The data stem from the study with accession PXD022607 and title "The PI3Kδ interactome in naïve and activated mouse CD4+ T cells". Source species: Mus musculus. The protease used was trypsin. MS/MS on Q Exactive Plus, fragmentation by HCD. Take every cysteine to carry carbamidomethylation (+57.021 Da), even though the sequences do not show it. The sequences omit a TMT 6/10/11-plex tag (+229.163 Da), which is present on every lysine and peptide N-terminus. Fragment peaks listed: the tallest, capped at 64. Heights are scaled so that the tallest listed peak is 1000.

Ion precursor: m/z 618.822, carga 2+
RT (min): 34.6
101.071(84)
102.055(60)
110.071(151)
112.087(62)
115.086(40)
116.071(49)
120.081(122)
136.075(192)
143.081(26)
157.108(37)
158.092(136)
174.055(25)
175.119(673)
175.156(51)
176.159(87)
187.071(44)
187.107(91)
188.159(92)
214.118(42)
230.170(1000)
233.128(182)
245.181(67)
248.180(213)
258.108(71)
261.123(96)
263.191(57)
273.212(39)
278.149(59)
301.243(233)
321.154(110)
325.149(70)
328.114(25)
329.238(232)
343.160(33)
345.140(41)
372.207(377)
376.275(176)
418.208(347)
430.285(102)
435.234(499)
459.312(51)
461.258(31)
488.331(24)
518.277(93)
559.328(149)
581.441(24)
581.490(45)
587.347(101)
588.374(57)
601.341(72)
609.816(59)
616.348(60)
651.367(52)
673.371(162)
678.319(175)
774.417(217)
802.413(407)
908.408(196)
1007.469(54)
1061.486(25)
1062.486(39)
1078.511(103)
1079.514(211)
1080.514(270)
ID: VTEGGEPYR
Conf.: 0.99
Calculated monoisotopic mass: 1235.6349 Da; Matched intensity: 62%; Backbone bonds with an ion: 7 of 8; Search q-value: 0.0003; Taxon: Mus musculus; Observed mass: 1235.629 Da; Residues the ladder does not order: P7-Y8
Assignments: 175.119 [y1 +R] | 435.234 [y3 +PY] | 678.319 [y6 +GGE] | 908.408 [y8 +TE] | 329.238 [b1 +V] | 430.285 [b2 +T] | 559.328 [b3 +E] | 616.348 [b4 +G] | 673.371 [b5 +G] | 802.413 [b6 +E] | 157.108 [y1-H2O] | 158.092 [y1-NH3] | 321.154 [y2-NH3] | 418.208 [y3-NH3] | 301.243 [a1] | 774.417 [a6] | 609.816 [p-H2O++] | 187.071 [internal EG] | 233.128 [internal PY-CO] | 261.123 [internal PY] | 345.140 [internal TEGG] | 102.055 [immonium E] | 112.087 [immonium R-NH3] | 136.075 [immonium Y] | 230.170 [tag ion]